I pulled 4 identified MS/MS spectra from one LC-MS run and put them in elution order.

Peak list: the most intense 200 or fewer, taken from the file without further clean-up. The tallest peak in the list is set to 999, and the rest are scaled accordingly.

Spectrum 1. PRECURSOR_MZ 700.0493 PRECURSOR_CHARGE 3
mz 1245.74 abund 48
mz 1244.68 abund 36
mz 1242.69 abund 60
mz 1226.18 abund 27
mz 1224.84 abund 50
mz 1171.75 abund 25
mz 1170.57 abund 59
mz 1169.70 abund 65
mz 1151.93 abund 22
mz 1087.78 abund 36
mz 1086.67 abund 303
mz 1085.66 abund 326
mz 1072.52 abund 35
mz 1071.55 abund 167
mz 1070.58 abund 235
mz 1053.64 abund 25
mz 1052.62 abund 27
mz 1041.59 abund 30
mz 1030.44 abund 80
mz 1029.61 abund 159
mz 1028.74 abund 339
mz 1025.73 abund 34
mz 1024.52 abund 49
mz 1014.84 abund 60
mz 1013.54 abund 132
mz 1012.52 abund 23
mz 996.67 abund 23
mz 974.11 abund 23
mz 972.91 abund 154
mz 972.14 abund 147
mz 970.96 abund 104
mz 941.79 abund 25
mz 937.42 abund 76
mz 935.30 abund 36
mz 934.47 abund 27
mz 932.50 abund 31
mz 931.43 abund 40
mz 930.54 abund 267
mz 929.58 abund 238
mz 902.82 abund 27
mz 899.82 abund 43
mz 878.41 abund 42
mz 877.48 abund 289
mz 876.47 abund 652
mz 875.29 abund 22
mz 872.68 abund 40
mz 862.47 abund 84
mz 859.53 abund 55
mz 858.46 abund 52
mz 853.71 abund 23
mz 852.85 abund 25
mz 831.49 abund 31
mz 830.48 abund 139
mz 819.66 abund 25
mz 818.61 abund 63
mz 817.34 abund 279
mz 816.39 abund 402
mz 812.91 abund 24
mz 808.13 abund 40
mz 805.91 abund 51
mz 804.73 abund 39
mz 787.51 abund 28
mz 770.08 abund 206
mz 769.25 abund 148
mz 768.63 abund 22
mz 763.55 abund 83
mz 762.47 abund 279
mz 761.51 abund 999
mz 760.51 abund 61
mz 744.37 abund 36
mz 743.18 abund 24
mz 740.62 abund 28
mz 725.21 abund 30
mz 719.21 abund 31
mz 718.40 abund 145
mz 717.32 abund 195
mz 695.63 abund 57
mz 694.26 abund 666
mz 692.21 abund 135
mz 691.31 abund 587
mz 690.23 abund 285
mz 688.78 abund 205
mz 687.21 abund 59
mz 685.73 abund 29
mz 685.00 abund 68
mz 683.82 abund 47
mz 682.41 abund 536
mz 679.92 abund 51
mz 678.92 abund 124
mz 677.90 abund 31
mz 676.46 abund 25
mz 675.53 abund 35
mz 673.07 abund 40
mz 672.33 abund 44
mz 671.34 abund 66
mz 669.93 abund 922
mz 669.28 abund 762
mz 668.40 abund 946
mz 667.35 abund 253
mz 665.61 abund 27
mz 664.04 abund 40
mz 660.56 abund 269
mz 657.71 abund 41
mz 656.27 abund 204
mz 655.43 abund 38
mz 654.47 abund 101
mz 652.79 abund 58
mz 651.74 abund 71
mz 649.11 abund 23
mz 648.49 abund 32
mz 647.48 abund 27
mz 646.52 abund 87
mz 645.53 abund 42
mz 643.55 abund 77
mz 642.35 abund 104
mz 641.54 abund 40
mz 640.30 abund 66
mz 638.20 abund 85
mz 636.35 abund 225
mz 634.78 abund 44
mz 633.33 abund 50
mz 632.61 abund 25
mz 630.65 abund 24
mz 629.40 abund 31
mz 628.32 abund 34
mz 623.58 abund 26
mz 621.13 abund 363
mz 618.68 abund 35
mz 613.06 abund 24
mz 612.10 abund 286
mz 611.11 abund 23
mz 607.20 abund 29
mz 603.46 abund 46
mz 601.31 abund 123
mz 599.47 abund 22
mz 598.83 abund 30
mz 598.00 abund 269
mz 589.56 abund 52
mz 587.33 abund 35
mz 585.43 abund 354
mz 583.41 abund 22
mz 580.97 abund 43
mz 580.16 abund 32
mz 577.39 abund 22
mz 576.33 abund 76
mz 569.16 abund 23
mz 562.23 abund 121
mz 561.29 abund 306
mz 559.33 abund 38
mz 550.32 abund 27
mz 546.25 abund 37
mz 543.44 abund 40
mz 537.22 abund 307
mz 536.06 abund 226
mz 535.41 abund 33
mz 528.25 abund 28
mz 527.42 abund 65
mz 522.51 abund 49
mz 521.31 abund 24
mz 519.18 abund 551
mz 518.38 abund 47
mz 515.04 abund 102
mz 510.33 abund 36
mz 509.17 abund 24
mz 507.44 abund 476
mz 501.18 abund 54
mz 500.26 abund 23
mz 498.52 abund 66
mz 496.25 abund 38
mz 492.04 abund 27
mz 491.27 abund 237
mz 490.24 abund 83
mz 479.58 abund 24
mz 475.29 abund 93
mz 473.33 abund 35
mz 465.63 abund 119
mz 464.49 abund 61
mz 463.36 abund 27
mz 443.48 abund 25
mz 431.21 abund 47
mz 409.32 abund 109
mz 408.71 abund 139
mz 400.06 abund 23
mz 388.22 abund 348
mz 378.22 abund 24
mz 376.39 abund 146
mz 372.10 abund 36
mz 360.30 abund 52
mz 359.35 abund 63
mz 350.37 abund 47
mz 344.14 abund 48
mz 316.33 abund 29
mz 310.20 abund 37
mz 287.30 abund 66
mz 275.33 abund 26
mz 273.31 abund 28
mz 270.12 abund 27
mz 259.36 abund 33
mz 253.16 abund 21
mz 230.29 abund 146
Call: (tmt)-ASGNSAVIVGHN(deam)AEANK(tmt)
Reliability: 95%
Monoisotopic mass: 2097.1220 Da; Neutral mass: 2097.126 Da
Fragment annotation: 376.39 is y1; 490.24 is y2; 561.29 is y3; 690.23 is y4; 761.51 is y5; 876.47 is y6; 1013.54 is y7; 507.44 is y7++; 1070.58 is y8; 536.06 is y8++; 1169.70 is y9; 585.43 is y9++; 642.35 is y10++; 691.31 is y11++; 388.22 is b2; 559.33 is b4; 646.52 is b5; 717.32 is b6; 816.39 is b7; 929.58 is b8; 465.63 is b8++; 1028.74 is b9; 515.04 is b9++; 1085.66 is b10; 612.10 is b11++; 769.25 is b14++; 660.56 is b12-H2O++; 694.26 is p-H2O+++; 562.23 is y3 iso1; 647.48 is b5 iso1; 762.47 is y5 iso1; 877.48 is y6 iso1; 1029.61 is b9 iso1; 1071.55 is y8 iso1; 1170.57 is y9 iso1

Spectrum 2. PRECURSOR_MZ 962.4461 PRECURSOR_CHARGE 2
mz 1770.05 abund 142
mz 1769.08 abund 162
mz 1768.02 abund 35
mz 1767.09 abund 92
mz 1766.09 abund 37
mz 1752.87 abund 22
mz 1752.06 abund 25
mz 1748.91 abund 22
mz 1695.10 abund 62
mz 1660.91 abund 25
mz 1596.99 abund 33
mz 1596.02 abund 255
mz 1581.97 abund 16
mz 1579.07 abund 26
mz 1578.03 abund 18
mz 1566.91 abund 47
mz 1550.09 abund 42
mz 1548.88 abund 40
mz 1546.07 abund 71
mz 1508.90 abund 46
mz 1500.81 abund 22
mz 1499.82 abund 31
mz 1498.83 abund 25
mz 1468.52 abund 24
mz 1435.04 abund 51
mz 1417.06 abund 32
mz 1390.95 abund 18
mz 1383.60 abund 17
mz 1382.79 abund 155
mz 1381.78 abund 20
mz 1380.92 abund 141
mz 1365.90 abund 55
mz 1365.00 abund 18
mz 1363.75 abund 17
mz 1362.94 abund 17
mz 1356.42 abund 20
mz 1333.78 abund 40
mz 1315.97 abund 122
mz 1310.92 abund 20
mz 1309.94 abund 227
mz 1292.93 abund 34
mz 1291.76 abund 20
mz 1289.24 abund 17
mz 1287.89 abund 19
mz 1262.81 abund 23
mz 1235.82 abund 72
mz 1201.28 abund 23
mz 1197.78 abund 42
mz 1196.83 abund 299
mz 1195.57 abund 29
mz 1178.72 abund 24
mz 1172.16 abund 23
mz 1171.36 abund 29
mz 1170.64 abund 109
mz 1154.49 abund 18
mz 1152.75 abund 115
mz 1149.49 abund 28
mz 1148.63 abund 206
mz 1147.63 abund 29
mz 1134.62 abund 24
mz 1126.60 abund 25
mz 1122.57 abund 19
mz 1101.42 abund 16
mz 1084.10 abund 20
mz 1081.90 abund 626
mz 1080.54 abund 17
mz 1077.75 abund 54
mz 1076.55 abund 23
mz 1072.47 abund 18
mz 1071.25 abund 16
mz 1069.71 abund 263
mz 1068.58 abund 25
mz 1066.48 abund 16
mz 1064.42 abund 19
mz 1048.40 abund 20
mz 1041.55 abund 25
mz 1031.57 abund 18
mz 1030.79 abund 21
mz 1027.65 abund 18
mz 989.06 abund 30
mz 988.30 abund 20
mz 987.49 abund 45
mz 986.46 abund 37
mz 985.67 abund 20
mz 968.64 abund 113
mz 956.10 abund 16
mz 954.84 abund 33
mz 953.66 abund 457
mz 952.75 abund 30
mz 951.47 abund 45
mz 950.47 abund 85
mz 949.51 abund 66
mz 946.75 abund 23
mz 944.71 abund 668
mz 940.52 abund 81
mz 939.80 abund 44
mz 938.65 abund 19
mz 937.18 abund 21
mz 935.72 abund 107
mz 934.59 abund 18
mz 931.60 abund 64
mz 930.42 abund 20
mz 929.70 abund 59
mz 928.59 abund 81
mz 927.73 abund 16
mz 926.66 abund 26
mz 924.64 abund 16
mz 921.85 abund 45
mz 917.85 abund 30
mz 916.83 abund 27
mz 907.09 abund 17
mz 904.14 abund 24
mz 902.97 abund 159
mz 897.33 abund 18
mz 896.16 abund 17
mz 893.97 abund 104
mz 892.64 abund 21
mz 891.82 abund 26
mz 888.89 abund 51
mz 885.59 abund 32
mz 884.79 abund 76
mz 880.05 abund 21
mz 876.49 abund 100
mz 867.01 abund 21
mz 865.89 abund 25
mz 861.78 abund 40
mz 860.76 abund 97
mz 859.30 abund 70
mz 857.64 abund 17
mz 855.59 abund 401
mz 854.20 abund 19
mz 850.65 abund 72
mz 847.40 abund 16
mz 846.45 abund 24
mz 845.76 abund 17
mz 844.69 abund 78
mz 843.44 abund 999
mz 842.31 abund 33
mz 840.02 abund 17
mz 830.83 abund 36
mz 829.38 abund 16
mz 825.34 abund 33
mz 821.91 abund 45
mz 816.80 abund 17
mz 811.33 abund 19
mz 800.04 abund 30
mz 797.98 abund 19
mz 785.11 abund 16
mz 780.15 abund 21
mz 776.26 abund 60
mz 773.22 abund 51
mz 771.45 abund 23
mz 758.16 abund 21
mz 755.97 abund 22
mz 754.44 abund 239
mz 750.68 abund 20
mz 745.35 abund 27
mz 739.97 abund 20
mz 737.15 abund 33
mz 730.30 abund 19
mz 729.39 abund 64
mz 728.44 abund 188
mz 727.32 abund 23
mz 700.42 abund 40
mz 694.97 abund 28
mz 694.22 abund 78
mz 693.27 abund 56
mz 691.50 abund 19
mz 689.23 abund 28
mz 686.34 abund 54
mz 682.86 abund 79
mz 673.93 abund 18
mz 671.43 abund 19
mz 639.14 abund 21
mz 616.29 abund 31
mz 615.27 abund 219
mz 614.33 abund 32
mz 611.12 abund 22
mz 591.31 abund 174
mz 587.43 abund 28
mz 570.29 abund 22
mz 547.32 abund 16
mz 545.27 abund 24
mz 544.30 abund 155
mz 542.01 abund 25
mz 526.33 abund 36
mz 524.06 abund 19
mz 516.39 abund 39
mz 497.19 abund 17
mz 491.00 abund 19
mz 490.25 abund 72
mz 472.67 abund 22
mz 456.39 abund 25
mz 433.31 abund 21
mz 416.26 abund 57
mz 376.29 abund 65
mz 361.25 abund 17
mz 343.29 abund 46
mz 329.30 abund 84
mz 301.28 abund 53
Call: (tmt)-LLGTDFSNASM(ox)YDGST
Reliability: 99%
Monoisotopic mass: 1922.8771 Da; Neutral mass: 1922.878 Da; Cleavage: one end was not made by the enzyme
Fragment annotation: 689.23 is y6; 776.26 is y7; 1048.40 is y10; 1195.57 is y11; 1468.52 is y14; 343.29 is b1; 456.39 is b2; 614.33 is b4; 876.49 is b6; 1148.63 is b9; 1382.79 is b11; 1660.91 is b13; 935.72 is a7; 953.66 is p-H2O++; 1149.49 is b9 iso1; 1383.60 is b11 iso1

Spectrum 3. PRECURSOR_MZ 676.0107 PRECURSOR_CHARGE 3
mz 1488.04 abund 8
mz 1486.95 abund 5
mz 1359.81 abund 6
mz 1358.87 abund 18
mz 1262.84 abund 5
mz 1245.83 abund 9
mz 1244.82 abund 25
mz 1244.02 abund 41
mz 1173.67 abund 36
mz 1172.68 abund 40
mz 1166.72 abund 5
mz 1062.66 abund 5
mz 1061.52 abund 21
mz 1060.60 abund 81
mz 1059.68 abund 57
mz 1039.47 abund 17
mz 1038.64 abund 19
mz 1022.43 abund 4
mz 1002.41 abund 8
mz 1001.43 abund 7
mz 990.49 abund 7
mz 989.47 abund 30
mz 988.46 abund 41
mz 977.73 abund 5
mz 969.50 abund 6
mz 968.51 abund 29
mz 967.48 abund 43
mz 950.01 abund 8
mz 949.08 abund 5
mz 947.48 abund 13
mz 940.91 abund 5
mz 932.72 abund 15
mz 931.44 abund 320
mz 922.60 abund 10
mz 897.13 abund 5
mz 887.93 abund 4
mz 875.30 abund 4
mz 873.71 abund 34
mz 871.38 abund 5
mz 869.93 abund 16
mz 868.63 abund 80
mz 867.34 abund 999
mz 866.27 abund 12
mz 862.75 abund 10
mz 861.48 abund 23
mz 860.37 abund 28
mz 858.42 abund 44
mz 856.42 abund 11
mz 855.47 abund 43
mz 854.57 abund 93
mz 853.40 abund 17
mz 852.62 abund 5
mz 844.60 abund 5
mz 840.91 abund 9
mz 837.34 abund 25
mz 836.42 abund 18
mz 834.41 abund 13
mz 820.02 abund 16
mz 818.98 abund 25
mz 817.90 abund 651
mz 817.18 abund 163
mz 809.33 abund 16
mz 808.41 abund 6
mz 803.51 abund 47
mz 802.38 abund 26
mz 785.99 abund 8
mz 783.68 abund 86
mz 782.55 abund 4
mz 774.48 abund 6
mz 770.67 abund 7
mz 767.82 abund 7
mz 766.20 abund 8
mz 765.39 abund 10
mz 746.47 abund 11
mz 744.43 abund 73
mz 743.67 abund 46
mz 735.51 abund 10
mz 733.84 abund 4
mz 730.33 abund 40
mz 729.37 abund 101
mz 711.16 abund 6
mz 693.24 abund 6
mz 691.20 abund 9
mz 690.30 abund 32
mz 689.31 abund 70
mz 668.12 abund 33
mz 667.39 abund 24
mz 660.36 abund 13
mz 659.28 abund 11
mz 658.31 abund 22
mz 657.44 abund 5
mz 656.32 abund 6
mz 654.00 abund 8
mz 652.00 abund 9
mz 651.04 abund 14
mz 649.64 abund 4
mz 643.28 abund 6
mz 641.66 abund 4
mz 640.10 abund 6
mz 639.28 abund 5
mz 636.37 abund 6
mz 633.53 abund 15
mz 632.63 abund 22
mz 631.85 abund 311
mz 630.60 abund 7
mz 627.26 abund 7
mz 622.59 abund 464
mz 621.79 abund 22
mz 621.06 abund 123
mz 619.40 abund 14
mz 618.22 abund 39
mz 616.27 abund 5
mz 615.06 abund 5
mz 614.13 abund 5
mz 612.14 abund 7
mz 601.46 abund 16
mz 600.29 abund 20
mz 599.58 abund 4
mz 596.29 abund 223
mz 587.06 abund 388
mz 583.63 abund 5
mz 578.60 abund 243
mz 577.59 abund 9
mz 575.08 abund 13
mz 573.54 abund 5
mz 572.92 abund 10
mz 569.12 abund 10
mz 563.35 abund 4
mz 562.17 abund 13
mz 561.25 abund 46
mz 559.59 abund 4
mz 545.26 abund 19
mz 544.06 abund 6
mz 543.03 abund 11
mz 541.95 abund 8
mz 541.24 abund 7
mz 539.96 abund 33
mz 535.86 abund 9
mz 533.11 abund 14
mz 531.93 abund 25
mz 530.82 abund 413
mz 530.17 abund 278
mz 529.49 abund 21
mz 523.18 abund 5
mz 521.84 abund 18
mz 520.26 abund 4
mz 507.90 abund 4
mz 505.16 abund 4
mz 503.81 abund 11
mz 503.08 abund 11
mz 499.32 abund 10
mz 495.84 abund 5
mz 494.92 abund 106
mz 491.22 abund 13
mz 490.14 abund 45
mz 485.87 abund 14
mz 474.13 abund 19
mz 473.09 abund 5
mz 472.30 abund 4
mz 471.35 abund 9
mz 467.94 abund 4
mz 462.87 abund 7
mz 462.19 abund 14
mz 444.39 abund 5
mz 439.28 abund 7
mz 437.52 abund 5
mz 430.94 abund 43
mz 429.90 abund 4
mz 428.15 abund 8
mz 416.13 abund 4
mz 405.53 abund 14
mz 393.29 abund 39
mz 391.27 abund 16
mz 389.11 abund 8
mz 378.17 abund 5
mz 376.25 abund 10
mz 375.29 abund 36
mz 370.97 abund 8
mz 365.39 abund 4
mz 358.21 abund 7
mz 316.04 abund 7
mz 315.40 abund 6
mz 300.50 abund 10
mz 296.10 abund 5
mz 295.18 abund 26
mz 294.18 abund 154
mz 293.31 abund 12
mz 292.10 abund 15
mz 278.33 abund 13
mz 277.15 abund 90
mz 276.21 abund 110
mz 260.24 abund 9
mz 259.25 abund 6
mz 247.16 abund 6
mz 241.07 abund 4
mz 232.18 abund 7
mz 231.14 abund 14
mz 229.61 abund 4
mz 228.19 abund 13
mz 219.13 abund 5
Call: (tmt)-QLEEMQALADQFVQF
Reliability: 90%
Monoisotopic mass: 2025.0080 Da; Neutral mass: 2025.010 Da; Cleavage: one end was not made by the enzyme
Fragment annotation: 294.18 is y2; 393.29 is y3; 783.68 is y6; 854.57 is y7; 967.48 is y8; 600.29 is b3; 729.37 is b4; 860.37 is b5; 988.46 is b6; 494.92 is b6++; 1059.68 is b7; 530.17 is b7++; 1172.68 is b8; 587.06 is b8++; 622.59 is b9++; 817.90 is b12++; 867.34 is b13++; 931.44 is b14++; 276.21 is y2-H2O; 375.29 is y3-H2O; 376.25 is y3-H2O iso1; 730.33 is b4 iso1; 855.47 is y7 iso1; 968.51 is y8 iso1; 989.47 is b6 iso1; 1173.67 is b8 iso1

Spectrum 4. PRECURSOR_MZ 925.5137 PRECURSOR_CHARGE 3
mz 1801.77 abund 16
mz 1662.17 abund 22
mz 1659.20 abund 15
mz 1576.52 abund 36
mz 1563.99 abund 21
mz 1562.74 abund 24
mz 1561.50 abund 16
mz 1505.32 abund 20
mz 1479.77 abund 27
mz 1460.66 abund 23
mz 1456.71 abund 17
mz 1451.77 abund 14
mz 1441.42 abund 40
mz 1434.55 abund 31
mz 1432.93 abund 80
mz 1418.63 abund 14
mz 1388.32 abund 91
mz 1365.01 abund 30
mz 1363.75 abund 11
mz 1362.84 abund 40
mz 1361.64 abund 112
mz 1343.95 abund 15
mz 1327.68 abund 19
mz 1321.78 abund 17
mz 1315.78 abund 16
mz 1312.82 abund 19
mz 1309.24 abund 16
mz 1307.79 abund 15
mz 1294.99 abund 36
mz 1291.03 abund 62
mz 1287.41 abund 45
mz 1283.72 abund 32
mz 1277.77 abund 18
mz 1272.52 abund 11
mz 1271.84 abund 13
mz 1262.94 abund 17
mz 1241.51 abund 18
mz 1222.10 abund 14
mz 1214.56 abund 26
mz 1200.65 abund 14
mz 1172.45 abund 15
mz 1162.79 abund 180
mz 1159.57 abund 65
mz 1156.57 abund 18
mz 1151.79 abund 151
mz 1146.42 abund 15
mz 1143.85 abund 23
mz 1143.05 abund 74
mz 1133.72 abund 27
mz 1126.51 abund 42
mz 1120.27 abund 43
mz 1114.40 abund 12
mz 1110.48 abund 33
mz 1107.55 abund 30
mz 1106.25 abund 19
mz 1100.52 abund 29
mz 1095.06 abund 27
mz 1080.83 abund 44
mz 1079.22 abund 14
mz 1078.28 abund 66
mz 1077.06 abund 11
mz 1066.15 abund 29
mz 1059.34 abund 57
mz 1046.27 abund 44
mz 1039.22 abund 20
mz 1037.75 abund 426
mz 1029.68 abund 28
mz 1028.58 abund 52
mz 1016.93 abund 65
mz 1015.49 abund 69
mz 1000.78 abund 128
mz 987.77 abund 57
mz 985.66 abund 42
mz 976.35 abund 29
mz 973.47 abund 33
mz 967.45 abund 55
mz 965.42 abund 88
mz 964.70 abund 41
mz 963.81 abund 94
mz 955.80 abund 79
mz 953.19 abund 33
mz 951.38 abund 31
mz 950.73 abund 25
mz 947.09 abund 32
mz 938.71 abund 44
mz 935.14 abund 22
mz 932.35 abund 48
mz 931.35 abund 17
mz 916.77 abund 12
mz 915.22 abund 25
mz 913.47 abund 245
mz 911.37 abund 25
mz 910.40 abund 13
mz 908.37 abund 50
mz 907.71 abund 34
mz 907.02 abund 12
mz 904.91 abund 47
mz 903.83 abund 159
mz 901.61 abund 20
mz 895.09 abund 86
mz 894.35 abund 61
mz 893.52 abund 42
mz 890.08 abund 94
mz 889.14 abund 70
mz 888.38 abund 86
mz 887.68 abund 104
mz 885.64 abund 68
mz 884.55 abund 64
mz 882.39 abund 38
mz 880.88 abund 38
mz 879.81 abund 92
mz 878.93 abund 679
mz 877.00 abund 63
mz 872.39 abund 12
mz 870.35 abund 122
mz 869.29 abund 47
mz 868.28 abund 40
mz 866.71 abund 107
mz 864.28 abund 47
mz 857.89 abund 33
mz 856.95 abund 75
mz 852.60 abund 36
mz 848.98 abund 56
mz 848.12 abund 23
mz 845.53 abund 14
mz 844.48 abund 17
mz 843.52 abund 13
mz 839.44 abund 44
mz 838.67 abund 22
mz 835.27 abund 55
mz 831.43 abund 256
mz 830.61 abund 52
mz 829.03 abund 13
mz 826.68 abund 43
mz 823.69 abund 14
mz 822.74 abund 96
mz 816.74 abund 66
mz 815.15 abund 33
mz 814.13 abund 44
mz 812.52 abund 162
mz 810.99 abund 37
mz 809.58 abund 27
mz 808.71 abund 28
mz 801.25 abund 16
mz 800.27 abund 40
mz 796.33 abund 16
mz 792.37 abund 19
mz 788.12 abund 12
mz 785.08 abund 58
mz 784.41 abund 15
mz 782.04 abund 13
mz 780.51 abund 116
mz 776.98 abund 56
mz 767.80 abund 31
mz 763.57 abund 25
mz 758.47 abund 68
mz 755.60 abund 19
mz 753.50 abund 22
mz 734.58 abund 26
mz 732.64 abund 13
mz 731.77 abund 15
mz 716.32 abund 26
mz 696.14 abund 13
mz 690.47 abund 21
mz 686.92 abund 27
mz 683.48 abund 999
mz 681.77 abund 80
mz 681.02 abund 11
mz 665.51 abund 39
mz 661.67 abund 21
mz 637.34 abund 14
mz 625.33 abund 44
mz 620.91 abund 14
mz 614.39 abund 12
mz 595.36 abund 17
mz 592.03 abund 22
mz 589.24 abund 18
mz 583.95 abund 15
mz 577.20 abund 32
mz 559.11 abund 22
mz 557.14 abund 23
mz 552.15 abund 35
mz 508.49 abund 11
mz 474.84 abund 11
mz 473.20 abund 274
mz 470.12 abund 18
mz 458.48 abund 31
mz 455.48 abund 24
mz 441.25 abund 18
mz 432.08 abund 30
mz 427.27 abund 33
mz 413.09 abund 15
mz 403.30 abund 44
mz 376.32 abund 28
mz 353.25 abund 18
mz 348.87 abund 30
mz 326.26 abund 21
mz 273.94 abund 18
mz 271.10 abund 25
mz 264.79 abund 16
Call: (tmt)-VDTIDELFQAAQTLSTQ(deam)PLPK(tmt)
Reliability: 99%
Monoisotopic mass: 2773.5155 Da; Neutral mass: 2773.519 Da
Fragment annotation: 376.32 is y1; 473.20 is y2; 683.48 is y4; 812.52 is y5; 913.47 is y6; 1000.78 is y7; 1015.49 is b7; 1162.79 is b8; 1361.64 is b10; 831.43 is b13++; 888.38 is b14++; 1151.79 is b19++; 822.74 is b13-H2O++; 878.93 is b14-H2O++; 1037.75 is b17-H2O++

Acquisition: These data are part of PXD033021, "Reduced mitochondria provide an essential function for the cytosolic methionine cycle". Sample species: Paratrimastix pyriformis. Sample conditions: material: cells; tmt channels: differential centrifugation subcellular fractions (LOPIT). The sample was digested using trypsin. Spectra were acquired by CID fragmentation; the instrument was Orbitrap Fusion. MS2 resolution: low (0.5 m/z tolerance).